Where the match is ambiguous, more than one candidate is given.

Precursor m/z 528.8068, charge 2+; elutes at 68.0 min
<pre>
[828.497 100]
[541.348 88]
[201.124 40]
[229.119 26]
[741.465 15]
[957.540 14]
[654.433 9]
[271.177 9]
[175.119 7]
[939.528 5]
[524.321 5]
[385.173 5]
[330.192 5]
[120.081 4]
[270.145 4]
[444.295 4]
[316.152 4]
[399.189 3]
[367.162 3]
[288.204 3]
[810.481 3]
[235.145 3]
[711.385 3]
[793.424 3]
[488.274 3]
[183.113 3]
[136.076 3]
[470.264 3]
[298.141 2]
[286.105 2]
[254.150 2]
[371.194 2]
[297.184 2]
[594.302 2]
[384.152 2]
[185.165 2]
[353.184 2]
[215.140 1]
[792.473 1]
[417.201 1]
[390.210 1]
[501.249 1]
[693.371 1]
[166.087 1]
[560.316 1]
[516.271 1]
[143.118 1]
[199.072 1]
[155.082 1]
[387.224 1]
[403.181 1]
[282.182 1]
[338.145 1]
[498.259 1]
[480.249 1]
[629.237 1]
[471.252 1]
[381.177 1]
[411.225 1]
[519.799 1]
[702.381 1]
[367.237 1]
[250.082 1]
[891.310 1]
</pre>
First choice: VESSLPGVLR (very high)
Modifications: none | Formula: C46H81N13O15 | Calculated mass: 1055.5975 Da | Precursor error: +1.5 ppm | Intensity explained: 83% | Protein match: Putative fatty-acid--CoA ligase fadD25 (fadD25, P9WQ45) | Residues: 4-13 | Organism: Mycobacterium tuberculosis | Observed mass: 1055.599 Da | Peptide ends: one end was not made by the enzyme | Stretches of unproven order: G7-V8
Identified fragments: 175.119 -> y1+, 288.204 -> y2+, 444.295 -> y4+, 541.348 -> y5+, 271.177 -> y5++, 654.433 -> y6+, 741.465 -> y7+, 828.497 -> y8+, 957.540 -> y9+, 229.119 -> b2+, 316.152 -> b3+, 403.181 -> b4+, 516.271 -> b5+, 524.321 -> y5-NH3+, 810.481 -> y8-H2O+, 939.528 -> y9-H2O+, 470.264 -> y9-H2O++, 298.141 -> b3-H2O+, 385.173 -> b4-H2O+, 498.259 -> b5-H2O+, 201.124 -> a2+, 488.274 -> a5+, 519.799 -> precursor-H2O++, 155.082 -> internal-PG, 254.150 -> internal-PGV, 367.237 -> internal-LPGV, 417.201 -> internal-ESSL

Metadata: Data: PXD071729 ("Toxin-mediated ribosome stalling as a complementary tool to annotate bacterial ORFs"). In terms of species, the sample is from Mycobacterium tuberculosis H37Rv. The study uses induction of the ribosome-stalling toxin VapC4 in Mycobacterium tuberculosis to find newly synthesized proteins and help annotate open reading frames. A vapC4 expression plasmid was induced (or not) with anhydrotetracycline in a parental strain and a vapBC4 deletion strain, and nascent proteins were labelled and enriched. Proteolysis was carried out with trypsin. Which instrument? Orbitrap Eclipse.